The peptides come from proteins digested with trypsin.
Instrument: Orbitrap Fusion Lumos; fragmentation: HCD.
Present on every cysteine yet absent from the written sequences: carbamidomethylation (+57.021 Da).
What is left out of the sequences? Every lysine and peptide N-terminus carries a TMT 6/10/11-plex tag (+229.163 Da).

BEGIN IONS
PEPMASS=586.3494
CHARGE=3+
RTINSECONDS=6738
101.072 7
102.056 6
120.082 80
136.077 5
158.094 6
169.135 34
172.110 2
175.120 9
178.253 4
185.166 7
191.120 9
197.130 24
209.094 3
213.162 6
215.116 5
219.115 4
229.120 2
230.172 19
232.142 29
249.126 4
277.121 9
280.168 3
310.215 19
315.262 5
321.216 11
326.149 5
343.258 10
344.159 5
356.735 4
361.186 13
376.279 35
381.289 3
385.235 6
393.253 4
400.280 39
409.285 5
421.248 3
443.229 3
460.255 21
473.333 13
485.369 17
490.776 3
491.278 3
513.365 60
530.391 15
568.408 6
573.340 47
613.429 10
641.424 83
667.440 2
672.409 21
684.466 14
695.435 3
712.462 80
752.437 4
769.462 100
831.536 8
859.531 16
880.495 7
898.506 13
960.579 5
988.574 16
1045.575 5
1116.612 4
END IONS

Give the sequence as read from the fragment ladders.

With m/z 586.3494 and charge 3+, the precursor has a neutral mass of 1756.026 Da.

y ladder (C-terminus first), start = water + proton (19.018):
y1 175.120: +156.102 = R
y2 232.142: +57.022 = G
y3 361.186: +129.044 = E
y4 460.255: +99.069 = V
y5 573.340: +113.085 = L/I
y6 672.409: +99.069 = V
y7 769.462: +97.053 = P
y8 898.506: +129.044 = E
y9 1045.575: +147.069 = F
y10 1116.612: +71.037 = A
Interval from the last y ion to the full peptide (MH+): 640.42 = residues not identified by this step

b series, read from the N-terminus, beginning at a proton (1.007):
b1 343.258: +342.251 = L/I with the terminal +229.16
b2 400.280: +57.022 = G
b3 513.365: +113.085 = L/I
b4 641.424: +128.059 = Q
b5 712.462: +71.038 = A
b6 859.531: +147.069 = F
b7 988.574: +129.043 = E

The matching peptide is LGIQAFEPVLVEGR; 1756.009 Da is its calculated mass. The steps do not tell L from I, so the letters chosen there are not shown by the ladders.

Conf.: 99%
Assignments: {"101.072": "imm. Q", "102.056": "imm. E", "120.082": "imm. F", "158.094": "y1-NH3+", "169.135": "PV-CO internal", "175.120": "y1+", "185.166": "VL-CO internal", "191.120": "AF-CO internal", "197.130": "PV internal", "213.162": "VL internal", "215.116": "y2-NH3+", "219.115": "AF internal", "229.120": "VE internal", "230.172": "intact tag", "232.142": "y2+", "249.126": "FE-CO internal", "277.121": "FE internal", "310.215": "PVL internal", "315.262": "a1+", "343.258": "b1+", "344.159": "y3-NH3+", "361.186": "y3+", "385.235": "y7++", "400.280": "b2+", "409.285": "PVLV internal", "443.229": "y4-NH3+", "460.255": "y4+", "485.369": "a3+", "513.365": "b3+", "573.340": "y5+", "613.429": "a4+", "641.424": "b4+", "672.409": "y6+", "684.466": "a5+", "695.435": "b5-NH3+", "712.462": "b5+", "752.437": "y7-NH3+", "769.462": "y7+", "831.536": "a6+", "859.531": "b6+", "880.495": "y8-H2O+", "898.506": "y8+", "960.579": "a7+", "988.574": "b7+", "1045.575": "y9+", "1116.612": "y10+"}